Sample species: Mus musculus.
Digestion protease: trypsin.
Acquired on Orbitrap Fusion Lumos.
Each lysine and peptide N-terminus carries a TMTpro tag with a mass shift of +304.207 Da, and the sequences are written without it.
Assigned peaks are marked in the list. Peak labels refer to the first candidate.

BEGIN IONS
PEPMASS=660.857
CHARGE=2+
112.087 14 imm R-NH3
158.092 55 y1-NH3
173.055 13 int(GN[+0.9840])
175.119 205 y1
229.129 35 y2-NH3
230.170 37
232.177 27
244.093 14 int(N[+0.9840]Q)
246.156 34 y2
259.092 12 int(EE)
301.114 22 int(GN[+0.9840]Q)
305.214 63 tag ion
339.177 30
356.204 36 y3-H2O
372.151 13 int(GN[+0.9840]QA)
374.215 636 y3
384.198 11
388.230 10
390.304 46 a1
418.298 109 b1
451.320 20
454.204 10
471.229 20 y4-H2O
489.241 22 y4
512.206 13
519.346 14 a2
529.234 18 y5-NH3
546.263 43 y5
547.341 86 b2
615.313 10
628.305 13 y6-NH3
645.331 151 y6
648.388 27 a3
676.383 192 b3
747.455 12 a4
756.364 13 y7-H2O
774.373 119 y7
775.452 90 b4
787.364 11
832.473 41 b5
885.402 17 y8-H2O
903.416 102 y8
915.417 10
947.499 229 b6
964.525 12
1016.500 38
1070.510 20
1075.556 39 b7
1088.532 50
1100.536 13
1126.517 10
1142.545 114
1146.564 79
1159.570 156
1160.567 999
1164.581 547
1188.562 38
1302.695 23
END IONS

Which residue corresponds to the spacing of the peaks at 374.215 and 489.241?
Between the peaks lies a gap of 115.026, matching asparagine (N) with deamidation, for which the residue mass is 115.027.

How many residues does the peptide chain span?
The peptide is 9 residues long.

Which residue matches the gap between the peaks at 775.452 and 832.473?
The distance between the peaks is 57.021, which fits the residue mass of glycine (G), 57.021.

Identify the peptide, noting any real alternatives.
LEEVGN[+0.9840]QAR
Match confidence: 99%
Also possible: nothing close

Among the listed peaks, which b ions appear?
b1, b2, b3, b4, b5, b6 and b7.

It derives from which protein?
Apolipoprotein E (Apoe, P08226), residues 228 to 236.

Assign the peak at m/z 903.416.
m/z 903.416, ion y8, the last 8 residues (EEVGNQAR), charge 1+.